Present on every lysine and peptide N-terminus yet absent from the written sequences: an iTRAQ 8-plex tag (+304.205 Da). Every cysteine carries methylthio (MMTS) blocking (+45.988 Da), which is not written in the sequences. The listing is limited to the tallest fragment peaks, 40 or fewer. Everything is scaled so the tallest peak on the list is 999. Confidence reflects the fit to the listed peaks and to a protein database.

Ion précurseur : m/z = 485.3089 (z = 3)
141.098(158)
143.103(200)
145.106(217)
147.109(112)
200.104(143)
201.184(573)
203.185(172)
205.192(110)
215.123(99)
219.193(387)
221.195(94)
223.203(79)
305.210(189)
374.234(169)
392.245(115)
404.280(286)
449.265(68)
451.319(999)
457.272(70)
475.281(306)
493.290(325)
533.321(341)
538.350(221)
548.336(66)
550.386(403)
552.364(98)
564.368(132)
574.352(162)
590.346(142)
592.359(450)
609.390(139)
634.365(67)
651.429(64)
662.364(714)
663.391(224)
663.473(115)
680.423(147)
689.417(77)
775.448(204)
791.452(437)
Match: STVAQLVK
Match confidence: very strong
Could also be: n/a
Elemental formula: C51[13C]14H116N16[15N]2O18
Precursor mass error: -5.3 ppm
Intensity explained: 44%
Bonds covered: 7 of 7
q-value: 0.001
Stretches of unproven order: none
Explained peaks:
141.098(158) <?>
143.103(200) <?>
145.106(217) <?>
147.109(112) <?>
200.104(143) <int. AQ>
201.184(573) <?>
203.185(172) <?>
205.192(110) <?>
215.123(99) <?>
219.193(387) <?>
221.195(94) <?>
223.203(79) <?>
305.210(189) <whole tag>
374.234(169) <?>
392.245(115) <b1>
404.280(286) <?>
449.265(68) <?>
451.319(999) <y1>
457.272(70) <?>
475.281(306) <b2-H2O>
493.290(325) <b2>
533.321(341) <?>
538.350(221) <?>
548.336(66) <?>
550.386(403) <y2>
552.364(98) <?>
564.368(132) <a3>
574.352(162) <b3-H2O>
590.346(142) <?>
592.359(450) <b3>
609.390(139) <?>
634.365(67) <?>
651.429(64) <?>
662.364(714) <?>
663.391(224) <b4>
663.473(115) <y3>
680.423(147) <?>
689.417(77) <?>
775.448(204) <?>
791.452(437) <b5>

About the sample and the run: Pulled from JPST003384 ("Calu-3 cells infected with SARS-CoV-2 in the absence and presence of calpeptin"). The sample was sourced from Homo sapiens. Conditions of this sample: strain: Calu-3; material: cells. The proteins were cleaved with trypsin. The mass spectrometer used for acquisition was TripleTOF 5600.